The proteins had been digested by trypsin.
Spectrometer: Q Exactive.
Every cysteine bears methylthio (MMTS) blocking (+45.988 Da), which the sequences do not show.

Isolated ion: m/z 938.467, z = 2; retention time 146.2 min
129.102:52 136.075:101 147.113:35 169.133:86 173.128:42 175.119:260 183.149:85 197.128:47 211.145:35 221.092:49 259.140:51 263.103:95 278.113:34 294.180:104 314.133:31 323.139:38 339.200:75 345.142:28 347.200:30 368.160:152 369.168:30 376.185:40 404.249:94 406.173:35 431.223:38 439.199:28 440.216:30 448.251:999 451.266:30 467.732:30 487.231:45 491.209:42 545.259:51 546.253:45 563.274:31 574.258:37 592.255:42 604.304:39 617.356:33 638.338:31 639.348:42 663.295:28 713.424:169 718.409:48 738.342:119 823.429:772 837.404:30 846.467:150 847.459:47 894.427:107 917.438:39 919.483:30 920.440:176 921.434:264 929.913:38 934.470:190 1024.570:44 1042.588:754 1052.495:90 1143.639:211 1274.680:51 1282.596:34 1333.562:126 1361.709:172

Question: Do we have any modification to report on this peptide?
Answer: Nope.

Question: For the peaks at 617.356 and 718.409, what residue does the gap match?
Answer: A gap of 101.053 fits threonine (T), residue mass 101.048.

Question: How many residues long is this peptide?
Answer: 18 residues long.

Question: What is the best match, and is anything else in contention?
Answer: YGFFSMTPVGATNVGSIK, probability 99%

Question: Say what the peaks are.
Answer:
  147.113 y1
  404.249 y4
  617.356 y6
  718.409 y7
  846.467 y9
  1042.588 y11
  1143.639 y12
  1274.680 y13
  1361.709 y14
  221.092 b2
  368.160 b3
  129.102 y1-H2O
  1024.570 y11-H2O
  439.199 internal GFFS
  136.075 immonium Y

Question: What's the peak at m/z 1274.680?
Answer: Peak m/z 1274.680 -> y13: the last 13 residues (MTPVGATNVGSIK), charge 1+.

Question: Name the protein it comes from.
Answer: Phosphatidylserine decarboxylase proenzyme 1, mitochondrial (PSD1, P39006), residues 394 to 411.